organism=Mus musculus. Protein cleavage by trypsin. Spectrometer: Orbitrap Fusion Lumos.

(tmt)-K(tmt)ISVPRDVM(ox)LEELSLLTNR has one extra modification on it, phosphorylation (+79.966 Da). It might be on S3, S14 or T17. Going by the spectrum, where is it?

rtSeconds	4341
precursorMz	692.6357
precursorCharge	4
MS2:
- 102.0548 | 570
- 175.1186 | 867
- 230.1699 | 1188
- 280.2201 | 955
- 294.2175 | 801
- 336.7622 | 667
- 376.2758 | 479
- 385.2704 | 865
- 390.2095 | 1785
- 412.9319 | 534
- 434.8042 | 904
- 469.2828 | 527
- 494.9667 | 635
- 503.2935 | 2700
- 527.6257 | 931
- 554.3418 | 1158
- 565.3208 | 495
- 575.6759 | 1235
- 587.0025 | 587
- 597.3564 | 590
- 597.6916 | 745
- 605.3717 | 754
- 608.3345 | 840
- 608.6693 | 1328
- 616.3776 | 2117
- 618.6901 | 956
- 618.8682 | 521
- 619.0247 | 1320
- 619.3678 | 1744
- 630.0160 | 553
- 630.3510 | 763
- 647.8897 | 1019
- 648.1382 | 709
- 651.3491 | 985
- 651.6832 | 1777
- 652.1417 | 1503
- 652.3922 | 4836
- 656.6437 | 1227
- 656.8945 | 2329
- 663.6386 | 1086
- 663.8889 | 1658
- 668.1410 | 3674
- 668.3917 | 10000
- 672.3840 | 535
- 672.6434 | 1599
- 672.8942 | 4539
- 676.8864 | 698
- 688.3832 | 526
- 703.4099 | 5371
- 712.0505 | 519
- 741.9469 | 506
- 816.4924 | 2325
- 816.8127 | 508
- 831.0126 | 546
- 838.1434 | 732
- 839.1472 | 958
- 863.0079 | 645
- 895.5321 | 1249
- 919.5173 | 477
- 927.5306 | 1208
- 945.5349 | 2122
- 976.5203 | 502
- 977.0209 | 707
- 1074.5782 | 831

Judged by y6 at 703.4099, y7 at 816.4924 and y8 at 945.5349, the fit is to S3 and not to S14. The evidence from y4 at 503.2935, y6 at 703.4099 and y7 at 816.4924 fits S3 and not T17. S3 bears the modification, and the peptide is (tmt)-K(tmt)IS(ph)VPRDVM(ox)LEELSLLTNR.

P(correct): 99%
Ions assigned:
precursor-H3PO4++++ iso1	668.39
y6	703.41
precursor-H3PO4++++	668.14
y4	503.29
y7	816.49
y8	945.53
y5	616.38
y3	390.21
b12+++ iso1	651.68
b11+++ iso1	608.67
y8-H2O	927.53
whole tag	230.17
b12+++	651.35
b9+++	527.63
b4-H3PO4++	434.80
y1	175.12
b3-H3PO4++	385.27
b11+++	608.33
y9	1074.58
b1++	294.22
b12++ iso1	977.02
b11-H3PO4++	863.01
imm E	102.05
precursor-NH3++++	688.38
b9-H3PO4++	741.95
b12++	976.52
b10+++	565.32